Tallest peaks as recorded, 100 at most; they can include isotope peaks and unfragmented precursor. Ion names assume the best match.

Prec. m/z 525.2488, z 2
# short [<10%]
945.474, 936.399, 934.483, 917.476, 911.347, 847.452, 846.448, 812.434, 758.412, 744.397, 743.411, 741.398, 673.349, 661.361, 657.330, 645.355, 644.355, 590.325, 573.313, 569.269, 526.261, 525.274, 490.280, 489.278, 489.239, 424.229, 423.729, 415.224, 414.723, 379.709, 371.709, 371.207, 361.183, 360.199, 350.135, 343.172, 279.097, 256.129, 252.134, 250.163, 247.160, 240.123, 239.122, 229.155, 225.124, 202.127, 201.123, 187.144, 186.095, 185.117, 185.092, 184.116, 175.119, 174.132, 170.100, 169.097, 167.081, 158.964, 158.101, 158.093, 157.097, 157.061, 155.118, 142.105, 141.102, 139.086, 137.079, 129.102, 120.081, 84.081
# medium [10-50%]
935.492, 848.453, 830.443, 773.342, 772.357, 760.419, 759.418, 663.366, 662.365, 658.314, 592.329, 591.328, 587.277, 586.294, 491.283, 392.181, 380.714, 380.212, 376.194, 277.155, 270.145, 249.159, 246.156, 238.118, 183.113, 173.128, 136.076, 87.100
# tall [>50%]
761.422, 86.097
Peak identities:
m/z 175.12: y1
m/z 246.16: y2
m/z 361.18: y3
m/z 587.28: y5
m/z 658.31: y6
m/z 773.34: y7
m/z 936.40: y8
m/z 277.16: b2
m/z 392.18: b3
m/z 158.09: y1-NH3
m/z 343.17: y3-H2O
m/z 569.27: y5-H2O
m/z 249.16: a2
m/z 350.14: int. YDA
m/z 86.10: immonium L/I
m/z 136.08: immonium Y
m/z 87.10: immonium L/I iso1
m/z 137.08: immonium Y iso1
m/z 247.16: y2 iso1
m/z 250.16: a2 iso1
Matches:
- LYDAPEN(+0.98)AR (probable)
Mods: deamidation on N7
Chemical formula: C45H68N12O17
Calculated mass: 1048.4825 Da
Precursor mass error: +0.5 ppm
Matched intensity: 37%
Backbone bonds with an ion: 7 of 8
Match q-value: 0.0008
Source protein: Putative Copper resistance D domain protein (NCAV_1576, A0A2K5ASY5)
Residues: 667-675
Observed mass: 1048.483 Da
Order taken from the database: P5-E6

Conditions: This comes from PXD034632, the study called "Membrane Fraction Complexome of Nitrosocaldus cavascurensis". Sample origin: Candidatus Nitrosocaldus cavascurensis. Peptides were generated by digestion with trypsin. Data were collected on Q Exactive HF. Charge deconvolution was applied to those fragments whose charge was readable.